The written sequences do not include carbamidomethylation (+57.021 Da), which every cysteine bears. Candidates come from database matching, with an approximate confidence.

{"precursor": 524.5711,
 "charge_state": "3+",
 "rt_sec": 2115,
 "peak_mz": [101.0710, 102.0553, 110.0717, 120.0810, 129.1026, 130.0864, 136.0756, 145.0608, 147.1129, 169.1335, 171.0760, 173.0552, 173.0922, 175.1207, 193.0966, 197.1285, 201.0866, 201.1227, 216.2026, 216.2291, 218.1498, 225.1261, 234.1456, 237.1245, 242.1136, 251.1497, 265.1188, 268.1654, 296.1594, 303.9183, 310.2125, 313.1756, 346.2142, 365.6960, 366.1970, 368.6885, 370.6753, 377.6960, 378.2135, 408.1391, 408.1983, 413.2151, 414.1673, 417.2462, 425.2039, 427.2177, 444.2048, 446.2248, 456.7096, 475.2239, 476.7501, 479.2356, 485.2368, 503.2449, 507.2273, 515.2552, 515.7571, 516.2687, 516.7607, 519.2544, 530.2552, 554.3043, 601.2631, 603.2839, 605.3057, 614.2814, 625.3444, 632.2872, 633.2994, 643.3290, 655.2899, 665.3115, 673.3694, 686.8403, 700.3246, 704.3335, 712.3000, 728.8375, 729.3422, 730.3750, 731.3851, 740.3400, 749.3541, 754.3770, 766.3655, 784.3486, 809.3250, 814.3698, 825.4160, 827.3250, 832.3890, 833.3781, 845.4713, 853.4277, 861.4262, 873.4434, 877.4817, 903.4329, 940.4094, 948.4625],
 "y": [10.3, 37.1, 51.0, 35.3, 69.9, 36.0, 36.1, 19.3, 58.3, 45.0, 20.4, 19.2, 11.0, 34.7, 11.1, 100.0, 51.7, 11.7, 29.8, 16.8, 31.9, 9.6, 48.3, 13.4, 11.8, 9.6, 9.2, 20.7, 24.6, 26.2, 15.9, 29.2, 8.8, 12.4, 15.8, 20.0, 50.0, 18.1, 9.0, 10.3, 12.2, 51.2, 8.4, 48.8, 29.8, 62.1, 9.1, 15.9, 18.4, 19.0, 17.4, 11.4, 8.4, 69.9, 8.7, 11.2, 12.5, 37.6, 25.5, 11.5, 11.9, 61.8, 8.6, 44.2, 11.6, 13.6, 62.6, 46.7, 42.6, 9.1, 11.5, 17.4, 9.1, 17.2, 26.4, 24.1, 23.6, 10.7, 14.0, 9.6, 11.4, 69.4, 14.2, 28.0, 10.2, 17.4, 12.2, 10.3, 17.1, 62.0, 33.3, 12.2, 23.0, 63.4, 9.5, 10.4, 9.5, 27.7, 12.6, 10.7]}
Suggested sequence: DGGGRGPDDLEGPDSK, 0.99
Mods: none
Calculated mass: 1570.6859 Da
Precursor mass error: +3.5 ppm
Intensity explained: 24%
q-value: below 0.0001
Source protein: Protein PRRC2A (Prrc2a, Q7TSC1)
Position in protein: 209-224
Taxon: Mus musculus
Precursor neutral mass: 1570.691 Da
Annotation: 102.0553: E immonium, 129.1026: y1-H2O, 130.0864: y1-NH3, 145.0608: a2, 147.1129: y1, 173.0552: b2, 234.1456: y2, 414.1673: b9++, 446.2248: y4, 485.2368: y5-H2O, 503.2449: y5, 614.2814: y6-H2O, 632.2872: y6, 700.3246: y14++, 712.3000: b8, 728.8375: y15++, 729.3422: y15++ iso1, 827.3250: b9, 940.4094: b10

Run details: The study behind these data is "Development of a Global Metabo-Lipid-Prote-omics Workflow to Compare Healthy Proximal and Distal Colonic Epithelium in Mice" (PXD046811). This one is from Mus musculus. Experimental condition: genotype: wild type; health: healthy. Peptides were produced with trypsin as the protease. Spectra were acquired by HCD fragmentation; the instrument was Q Exactive HF-X.